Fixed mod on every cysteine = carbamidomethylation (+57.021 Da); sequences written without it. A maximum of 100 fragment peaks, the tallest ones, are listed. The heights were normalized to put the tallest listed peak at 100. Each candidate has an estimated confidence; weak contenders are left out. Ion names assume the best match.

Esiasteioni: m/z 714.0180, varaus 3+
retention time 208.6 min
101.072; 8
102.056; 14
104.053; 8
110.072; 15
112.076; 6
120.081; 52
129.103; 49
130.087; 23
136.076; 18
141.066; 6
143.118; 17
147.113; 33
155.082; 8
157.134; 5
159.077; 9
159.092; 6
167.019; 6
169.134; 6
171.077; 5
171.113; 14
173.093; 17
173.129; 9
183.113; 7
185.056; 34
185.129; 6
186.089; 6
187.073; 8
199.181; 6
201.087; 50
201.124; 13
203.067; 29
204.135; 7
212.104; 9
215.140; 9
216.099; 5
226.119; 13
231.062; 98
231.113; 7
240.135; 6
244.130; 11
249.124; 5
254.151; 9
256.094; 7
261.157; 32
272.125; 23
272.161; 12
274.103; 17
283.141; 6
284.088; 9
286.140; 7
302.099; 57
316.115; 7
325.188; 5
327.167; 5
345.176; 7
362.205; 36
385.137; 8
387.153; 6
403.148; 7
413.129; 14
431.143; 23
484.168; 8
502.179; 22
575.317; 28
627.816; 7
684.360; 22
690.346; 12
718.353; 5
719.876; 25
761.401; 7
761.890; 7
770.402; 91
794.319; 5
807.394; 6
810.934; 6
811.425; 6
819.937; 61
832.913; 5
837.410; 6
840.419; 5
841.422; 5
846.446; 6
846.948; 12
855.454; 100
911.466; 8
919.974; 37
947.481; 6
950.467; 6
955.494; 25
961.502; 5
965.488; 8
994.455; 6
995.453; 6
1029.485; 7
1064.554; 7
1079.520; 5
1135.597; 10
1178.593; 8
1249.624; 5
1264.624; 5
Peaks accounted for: y1 +K (147.113), y2 +N (261.157), y3 +T (362.205), y5 +NV (575.317), y6 +D (690.346), y7 +F (837.410), y10++ +NRF (627.816), y11++ +L (684.360), y12++ +A (719.876), y13++ +T (770.402), y14++ +V (819.937), y15++ +A (855.454), y16++ +E (919.974), y17++ +A (955.494), b2 +DD (231.062), b3 +A (302.099), b4 +E (431.143), b5 +A (502.179), y1-H2O (129.103), y1-NH3 (130.087), y2-NH3 (244.130), y3-NH3 (345.176), y3-NH3++ (173.093), y13-H2O++ (761.401), y13-NH3++ (761.890), y14-H2O++ (810.934), y14-NH3++ (811.425), y15-H2O++ (846.446), y15-NH3++ (846.948), y16-NH3++ (911.466), b3-H2O (284.088), b4-H2O (413.129), b5-H2O (484.168), a2 (203.067), a3 (274.103), a4 (403.148), internal AV-CO (143.118), internal AL-CO (157.134), internal DA-CO (159.077), internal AV (171.113), internal VT-CO (173.129), internal VT-H2O (183.113), internal AL (185.129), internal DA (187.073), internal AE (201.087), internal VT (201.124), internal TN (216.099), internal AVT-H2O (254.151), internal AEA (272.125), internal AVT (272.161), internal DAE (316.115), internal DAEA (387.153), imm(E) (102.056), imm(F) (120.081)
Best hit: DDAEAVTALNRFFDNVTNK
Confidence: secure, 99%
Molecular formula: C92H142N26O33
Calculated mass: 2139.0233 Da
Precursor error: +4.2 ppm
Explained intensity: 78%
Source protein: TBC1 domain family member 8B (TBC1D8B, Q0IIM8)
Location: 698-716
Measured neutral mass: 2139.032 Da
Order taken from the database: N10-F12, N15-V16

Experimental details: Sample from Homo sapiens. Experimental condition: material: colorectal tissue, microdissected cells (FFPE); clinical group: normal mucosa. The proteins underwent trypsin digestion. These are HCD spectra.